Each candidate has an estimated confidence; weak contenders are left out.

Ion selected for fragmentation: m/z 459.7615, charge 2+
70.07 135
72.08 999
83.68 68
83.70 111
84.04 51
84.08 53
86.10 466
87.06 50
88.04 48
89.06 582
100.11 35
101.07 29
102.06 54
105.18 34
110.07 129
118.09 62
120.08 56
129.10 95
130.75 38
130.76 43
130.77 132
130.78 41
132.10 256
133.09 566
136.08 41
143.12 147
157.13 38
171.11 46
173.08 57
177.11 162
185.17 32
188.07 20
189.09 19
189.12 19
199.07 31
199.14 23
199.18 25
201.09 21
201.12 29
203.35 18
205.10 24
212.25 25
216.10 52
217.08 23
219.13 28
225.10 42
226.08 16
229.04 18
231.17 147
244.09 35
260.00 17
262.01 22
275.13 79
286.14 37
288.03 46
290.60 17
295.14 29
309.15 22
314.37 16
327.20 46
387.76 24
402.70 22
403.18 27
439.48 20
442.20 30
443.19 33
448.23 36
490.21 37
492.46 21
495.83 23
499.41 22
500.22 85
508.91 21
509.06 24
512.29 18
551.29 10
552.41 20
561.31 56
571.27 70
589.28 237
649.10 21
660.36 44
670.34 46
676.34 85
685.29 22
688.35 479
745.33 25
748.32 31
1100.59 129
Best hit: HHGASVVVL
P(correct): 99%
Competing matches: none close
Theoretical neutral mass: 917.5083 Da | Mass error: +0.2 ppm | Cleavages seen: 6 of 8 | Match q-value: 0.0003 | Species: Homo sapiens
Annotated peaks: 132.10 is y1 | 231.17 is y2 | 275.13 is b2 | 403.18 is b4 | 490.21 is b5 | 589.28 is b6 | 295.14 is b6++ | 688.35 is b7 | 571.27 is b6-H2O | 286.14 is b6-H2O++ | 670.34 is b7-H2O | 660.36 is a7 | 199.14 is VV internal | 216.10 is GAS internal | 72.08 is immonium V | 86.10 is immonium L/I | 110.07 is immonium H

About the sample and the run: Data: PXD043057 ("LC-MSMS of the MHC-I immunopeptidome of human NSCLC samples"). Taxon: Homo sapiens. Recorded for this sample: material: lung tumor tissue; clinical group: non-small cell lung carcinoma; extract: MHC class I immunoprecipitation (W6/32), eluted peptides. The analysis was done without digesting the sample with a protease. Instrument | orbitrap.